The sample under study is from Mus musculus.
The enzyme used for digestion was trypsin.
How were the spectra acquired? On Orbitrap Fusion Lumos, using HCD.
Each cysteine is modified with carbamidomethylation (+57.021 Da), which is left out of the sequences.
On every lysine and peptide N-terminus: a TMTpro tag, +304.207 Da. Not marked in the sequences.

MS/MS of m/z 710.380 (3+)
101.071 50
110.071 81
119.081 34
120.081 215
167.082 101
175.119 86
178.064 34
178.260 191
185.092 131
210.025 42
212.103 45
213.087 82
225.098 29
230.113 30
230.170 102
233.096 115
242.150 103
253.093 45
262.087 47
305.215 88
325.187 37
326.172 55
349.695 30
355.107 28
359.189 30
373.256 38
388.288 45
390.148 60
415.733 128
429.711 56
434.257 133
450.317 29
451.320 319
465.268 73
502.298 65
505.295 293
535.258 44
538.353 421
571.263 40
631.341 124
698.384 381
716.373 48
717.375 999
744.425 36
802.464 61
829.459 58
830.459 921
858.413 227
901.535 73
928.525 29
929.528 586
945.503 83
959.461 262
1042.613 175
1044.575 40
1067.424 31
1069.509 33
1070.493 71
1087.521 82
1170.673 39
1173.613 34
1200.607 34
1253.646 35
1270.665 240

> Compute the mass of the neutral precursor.
2128.118 Da; that is (m/z − 1.00728) times 3.

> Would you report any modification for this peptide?
No, nothing to report.

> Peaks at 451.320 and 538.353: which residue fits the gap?
The distance between the peaks is 87.033, which fits the residue mass of serine (S), 87.032.

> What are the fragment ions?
{"y1+ +K": 451.32, "y2+ +S": 538.35, "y3+ +C": 698.38, "y3++": 349.70, "y4+ +C": 858.41, "y4++": 429.71, "y5+ +T": 959.46, "y6+ +Q": 1087.52, "y7+ +L": 1200.61, "b1+ +E": 434.26, "b2+ +A": 505.30, "b4+ +PD": 717.38, "b5+ +L": 830.46, "b6+ +V": 929.53, "b7+ +L": 1042.61, "b8+ +Q": 1170.67, "y6-H2O+": 1069.51, "y6-NH3+": 1070.49, "y6-H2O++": 535.26, "a5+": 802.46, "a6+": 901.54, "int(PD-CO)": 185.09, "int(QT-H2O)": 212.10, "int(PD)": 213.09, "int(QT)": 230.11, "int(LQ)": 242.15, "int(TC)": 262.09, "int(PDL)": 326.17, "Q immonium": 101.07, "cleaved tag": 305.22}

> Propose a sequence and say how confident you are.
1. EAPDLVLQTCCSK 0.99

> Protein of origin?
von Willebrand factor (Vwf, Q8CIZ8), residues 1660 to 1672.

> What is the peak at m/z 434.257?
m/z 434.257, ion b1+, the first residue (E), charge 1+.

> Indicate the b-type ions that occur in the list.
b1, b2, b4, b5, b6, b7 and b8.

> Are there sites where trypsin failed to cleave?
Missed cleavages: none.